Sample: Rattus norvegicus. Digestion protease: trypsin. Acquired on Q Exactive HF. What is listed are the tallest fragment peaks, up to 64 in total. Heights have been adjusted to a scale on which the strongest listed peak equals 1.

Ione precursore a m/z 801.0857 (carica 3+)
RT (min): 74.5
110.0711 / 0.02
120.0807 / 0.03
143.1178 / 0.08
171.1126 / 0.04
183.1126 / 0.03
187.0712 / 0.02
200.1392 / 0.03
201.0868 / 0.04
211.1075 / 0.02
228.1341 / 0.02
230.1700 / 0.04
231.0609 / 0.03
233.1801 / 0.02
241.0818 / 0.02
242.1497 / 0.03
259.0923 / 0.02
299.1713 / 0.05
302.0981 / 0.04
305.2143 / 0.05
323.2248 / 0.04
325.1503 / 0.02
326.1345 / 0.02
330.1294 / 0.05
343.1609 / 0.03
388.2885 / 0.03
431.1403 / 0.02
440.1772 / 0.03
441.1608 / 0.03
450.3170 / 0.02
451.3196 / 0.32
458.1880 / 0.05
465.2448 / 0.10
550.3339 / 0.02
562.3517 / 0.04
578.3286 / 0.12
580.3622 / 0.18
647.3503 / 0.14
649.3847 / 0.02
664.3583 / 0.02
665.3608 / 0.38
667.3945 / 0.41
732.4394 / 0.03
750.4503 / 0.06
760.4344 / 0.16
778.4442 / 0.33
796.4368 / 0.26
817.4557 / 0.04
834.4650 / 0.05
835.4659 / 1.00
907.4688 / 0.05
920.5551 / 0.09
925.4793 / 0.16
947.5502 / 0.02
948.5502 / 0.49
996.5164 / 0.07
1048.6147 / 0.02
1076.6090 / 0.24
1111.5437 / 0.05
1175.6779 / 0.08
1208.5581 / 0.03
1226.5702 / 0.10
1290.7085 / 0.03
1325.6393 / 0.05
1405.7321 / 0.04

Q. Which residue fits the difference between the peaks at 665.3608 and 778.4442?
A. Peak-to-peak difference 113.0834; matches leucine or isoleucine (L/I), residue mass 113.0841.

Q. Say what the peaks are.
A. 143.1178 = internal IG-CO, 171.1126 = internal IG, 187.0712 = internal DA, 200.1392 = internal QV-CO, 201.0868 = internal AE, 228.1341 = internal QV, 231.0609 = internal DD, 241.0818 = internal EE-H2O, 242.1497 = internal IQ, 259.0923 = internal EE, 299.1713 = internal GIQ, 302.0981 = internal DDA, 305.2143 = intact tag, 330.1294 = internal VDD, 343.1609 = internal QVD, 431.1403 = internal DDAE, 451.3196 = y(1), 458.1880 = internal QVDD, 465.2448 = b(1), 550.3339 = a(2), 562.3517 = y(2)-H2O, 578.3286 = b(2), 580.3622 = y(2), 647.3503 = b(3)-H2O, 649.3847 = y(3)-H2O, 665.3608 = b(3), 667.3945 = y(3), 750.4503 = a(4), 760.4344 = b(4)-H2O, 778.4442 = b(4), 796.4368 = y(4), 817.4557 = b(5)-H2O, 835.4659 = b(5), 907.4688 = y(5)-H2O, 920.5551 = a(6), 925.4793 = y(5), 948.5502 = b(6), 996.5164 = y(6), 1048.6147 = a(7), 1076.6090 = b(7), 1111.5437 = y(7), 1175.6779 = b(8), 1208.5581 = y(8)-H2O, 1226.5702 = y(8), 1290.7085 = b(9), 1325.6393 = y(9), 1405.7321 = b(10)

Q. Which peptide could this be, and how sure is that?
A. [TMTpro]-C[Carbamidomethyl]LSIGIQVDDAEESEK[TMTpro]
Reliability: 99%

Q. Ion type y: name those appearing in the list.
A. y1, y2, y3, y4, y5, y6, y7, y8 and y9.

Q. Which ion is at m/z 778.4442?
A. m/z 778.4442 represents b(4), namely the first 4 residues (CLSI), charge 1+.

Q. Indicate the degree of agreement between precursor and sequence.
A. The error is +0.5 ppm relative to the theoretical m/z of 801.0853.

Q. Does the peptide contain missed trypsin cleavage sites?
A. No.